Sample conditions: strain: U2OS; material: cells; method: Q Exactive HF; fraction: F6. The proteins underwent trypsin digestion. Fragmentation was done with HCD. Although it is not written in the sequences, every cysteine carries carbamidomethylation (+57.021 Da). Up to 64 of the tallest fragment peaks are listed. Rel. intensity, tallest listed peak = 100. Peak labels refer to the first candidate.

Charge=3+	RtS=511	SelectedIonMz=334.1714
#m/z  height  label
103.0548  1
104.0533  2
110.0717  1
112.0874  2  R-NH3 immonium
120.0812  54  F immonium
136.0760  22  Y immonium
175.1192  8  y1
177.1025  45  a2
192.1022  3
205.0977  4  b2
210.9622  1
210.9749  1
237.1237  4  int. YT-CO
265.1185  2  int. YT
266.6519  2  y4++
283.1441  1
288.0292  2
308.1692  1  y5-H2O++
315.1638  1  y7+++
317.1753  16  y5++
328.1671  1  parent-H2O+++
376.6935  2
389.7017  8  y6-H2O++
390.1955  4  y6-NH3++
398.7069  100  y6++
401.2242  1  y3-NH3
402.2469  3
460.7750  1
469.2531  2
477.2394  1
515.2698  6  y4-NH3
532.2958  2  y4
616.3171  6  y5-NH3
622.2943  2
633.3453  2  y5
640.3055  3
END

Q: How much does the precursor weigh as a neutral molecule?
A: Taking the proton mass 1.00728 off the m/z and then multiplying by 3 gives 999.492 Da.

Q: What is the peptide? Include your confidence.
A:
1. GFYTNSRR	almost certain, 98%